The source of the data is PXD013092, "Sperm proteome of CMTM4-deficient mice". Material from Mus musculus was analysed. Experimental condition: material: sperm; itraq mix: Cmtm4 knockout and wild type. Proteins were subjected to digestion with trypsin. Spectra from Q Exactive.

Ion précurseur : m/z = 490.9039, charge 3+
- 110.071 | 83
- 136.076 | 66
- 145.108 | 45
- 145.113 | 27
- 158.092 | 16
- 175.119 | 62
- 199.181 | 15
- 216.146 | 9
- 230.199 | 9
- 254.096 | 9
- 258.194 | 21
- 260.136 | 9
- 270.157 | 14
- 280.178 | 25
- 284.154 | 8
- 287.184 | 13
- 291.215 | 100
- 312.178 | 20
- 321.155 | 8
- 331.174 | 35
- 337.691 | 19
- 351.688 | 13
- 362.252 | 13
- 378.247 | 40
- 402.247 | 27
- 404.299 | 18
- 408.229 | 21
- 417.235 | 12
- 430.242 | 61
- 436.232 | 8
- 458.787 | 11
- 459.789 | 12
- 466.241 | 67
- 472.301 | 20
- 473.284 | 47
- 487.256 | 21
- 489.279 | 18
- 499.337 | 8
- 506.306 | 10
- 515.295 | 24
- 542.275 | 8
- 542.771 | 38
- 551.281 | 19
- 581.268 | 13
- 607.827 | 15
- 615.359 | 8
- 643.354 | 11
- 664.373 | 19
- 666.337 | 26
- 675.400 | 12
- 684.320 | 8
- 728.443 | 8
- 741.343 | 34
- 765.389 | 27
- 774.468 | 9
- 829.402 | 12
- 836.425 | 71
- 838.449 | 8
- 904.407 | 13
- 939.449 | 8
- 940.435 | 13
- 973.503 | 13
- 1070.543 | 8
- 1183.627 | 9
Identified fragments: 175.119 (y1 +R) | 312.178 (y2 +H) | 684.320 (y5 +GWE) | 741.343 (y6 +G) | 904.407 (y7 +Y) | 260.136 (b1 +(itraq4)-D) | 331.174 (b2 +A) | 430.242 (b3 +V) | 284.154 (b4++ +H) | 158.092 (y1-NH3) | 402.247 (a3) | 110.071 (immonium H) | 136.076 (immonium Y) | 145.108 (intact tag)
Proposed peptide: (itraq4)-DAVHYGGWEHR
Confidence in the match: 99%
Modifications: an iTRAQ 4-plex tag on the N-terminus
Monoisotopic mass: 1469.6922 Da
Source protein: Neutral alpha-glucosidase AB (Ganab, Q8BHN3)
Location: 559-569
Order taken from the database: G7-E9